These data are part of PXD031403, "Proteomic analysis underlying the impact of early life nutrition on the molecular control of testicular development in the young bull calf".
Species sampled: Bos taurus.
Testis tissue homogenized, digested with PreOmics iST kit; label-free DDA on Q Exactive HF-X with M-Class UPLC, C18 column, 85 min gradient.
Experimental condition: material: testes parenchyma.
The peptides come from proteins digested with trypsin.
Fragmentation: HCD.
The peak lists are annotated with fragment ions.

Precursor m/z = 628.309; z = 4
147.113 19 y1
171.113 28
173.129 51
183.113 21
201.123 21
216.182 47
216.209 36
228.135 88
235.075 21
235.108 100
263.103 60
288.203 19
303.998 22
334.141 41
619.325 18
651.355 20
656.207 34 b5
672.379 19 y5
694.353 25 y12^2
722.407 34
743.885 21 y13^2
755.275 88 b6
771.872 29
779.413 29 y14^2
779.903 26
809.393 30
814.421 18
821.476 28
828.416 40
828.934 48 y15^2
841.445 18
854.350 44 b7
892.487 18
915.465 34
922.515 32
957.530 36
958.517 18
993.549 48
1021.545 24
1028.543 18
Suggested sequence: C[Carbamidomethyl]HEDNVVVAVDSATNQVLHFQK - 90%
PTMs: carbamidomethylation on C1
Formula: C107H168N32O36S
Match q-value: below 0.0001
Protein's organism: Bos taurus
Measured neutral mass: 2509.207 Da